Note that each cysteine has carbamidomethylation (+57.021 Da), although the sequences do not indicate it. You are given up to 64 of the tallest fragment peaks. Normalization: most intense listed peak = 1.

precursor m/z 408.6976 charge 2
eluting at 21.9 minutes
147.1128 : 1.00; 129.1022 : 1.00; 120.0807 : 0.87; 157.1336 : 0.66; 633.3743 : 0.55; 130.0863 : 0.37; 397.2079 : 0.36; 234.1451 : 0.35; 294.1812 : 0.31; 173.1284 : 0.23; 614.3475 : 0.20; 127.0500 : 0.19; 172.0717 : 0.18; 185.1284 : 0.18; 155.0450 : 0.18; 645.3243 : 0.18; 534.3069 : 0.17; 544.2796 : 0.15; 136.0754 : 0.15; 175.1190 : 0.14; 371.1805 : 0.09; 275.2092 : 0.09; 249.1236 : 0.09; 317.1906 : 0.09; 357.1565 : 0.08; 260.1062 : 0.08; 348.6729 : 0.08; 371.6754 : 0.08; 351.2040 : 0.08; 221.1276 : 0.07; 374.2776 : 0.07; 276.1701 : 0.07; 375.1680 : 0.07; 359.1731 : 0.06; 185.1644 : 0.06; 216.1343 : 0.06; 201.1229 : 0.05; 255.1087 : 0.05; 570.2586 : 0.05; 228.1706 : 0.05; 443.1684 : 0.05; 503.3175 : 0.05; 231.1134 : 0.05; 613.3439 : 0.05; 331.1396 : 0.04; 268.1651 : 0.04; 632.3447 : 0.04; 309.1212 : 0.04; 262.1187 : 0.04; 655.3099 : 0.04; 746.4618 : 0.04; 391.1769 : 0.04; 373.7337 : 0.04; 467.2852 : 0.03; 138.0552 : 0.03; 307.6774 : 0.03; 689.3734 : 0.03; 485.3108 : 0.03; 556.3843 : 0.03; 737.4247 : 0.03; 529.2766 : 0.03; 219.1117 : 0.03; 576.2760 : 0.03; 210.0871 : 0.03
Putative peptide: GNTFYSK (prob. 99%)
Formula: C37H53N9O12; Intensity explained: 54%; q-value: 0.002; Order taken from the database: G1-N2
Peak identities:
* 120.0807 = imm(F)
* 129.1022 = y1-H2O
* 130.0863 = y1-NH3
* 136.0754 = imm(Y)
* 147.1128 = y1
* 155.0450 = b2-NH3
* 172.0717 = b2
* 216.1343 = y2-H2O
* 221.1276 = internal TF-CO
* 231.1134 = internal TF-H2O
* 234.1451 = y2
* 249.1236 = internal TF
* 255.1087 = b3-H2O
* 371.1805 = y6-H2O++
* 371.6754 = y6-NH3++
* 397.2079 = y3
* 544.2796 = y4
* 645.3243 = y5

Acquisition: In terms of species, the sample is from Dicentrarchus labrax. Experimental condition: material: blood serum. Cleaved with trypsin. The instrument in this experiment was Orbitrap Exploris 480.